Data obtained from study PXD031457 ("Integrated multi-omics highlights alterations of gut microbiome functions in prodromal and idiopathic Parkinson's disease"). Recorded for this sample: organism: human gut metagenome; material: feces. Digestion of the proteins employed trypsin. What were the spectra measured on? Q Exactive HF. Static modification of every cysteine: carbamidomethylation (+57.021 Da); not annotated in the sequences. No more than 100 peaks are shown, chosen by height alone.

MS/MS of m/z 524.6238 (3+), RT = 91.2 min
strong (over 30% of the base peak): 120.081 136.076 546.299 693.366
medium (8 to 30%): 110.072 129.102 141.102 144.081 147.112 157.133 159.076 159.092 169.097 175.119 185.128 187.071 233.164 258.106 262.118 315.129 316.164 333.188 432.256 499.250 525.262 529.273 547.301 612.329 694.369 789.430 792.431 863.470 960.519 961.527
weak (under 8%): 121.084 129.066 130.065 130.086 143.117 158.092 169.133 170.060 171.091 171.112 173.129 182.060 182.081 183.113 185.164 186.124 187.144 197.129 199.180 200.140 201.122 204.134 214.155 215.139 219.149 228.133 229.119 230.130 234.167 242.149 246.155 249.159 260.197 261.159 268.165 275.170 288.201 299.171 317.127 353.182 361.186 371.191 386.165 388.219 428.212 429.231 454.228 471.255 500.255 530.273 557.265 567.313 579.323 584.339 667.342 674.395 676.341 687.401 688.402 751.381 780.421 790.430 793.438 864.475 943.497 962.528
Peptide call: IAGEQLPAVFNVSAR
Assignment confidence: near certain, 99%
Chemical formula: C70H114N20O21 | Theoretical neutral mass: 1570.8467 Da | Share of listed intensity explained: 65% | Residues the ladder does not order: I1-A2
Marked peaks: 175.119 = y1, 246.155 = y2, 333.188 = y3, 432.256 = y4, 546.299 = y5, 693.366 = y6, 792.431 = y7, 863.470 = y8, 960.519 = y9, 185.128 = b2, 242.149 = b3, 371.191 = b4, 499.250 = b5, 612.329 = b6, 780.421 = b8, 158.092 = y1-NH3, 316.164 = y3-NH3, 529.273 = y5-NH3, 676.341 = y6-NH3, 943.497 = y9-NH3, 353.182 = b4-H2O, 157.133 = a2, 214.155 = a3, 471.255 = a5, 584.339 = a6, 129.066 = int AG, 141.102 = int PA-CO, 143.117 = int AV-CO, 159.076 = int SA, 169.097 = int PA, 171.112 = int AV, 187.071 = int GE, 258.106 = int EQ, 262.118 = int FN, 268.165 = int PAV, 315.129 = int GEQ, 361.186 = int VFN, 386.165 = int AGEQ, 428.212 = int GEQL, 120.081 = F immonium, 121.084 = F immonium iso1, 500.255 = b5 iso1, 530.273 = y5-NH3 iso1, 547.301 = y5 iso1, 694.369 = y6 iso1, 793.438 = y7 iso1, 864.475 = y8 iso1, 961.527 = y9 iso1, 962.528 = y9 iso2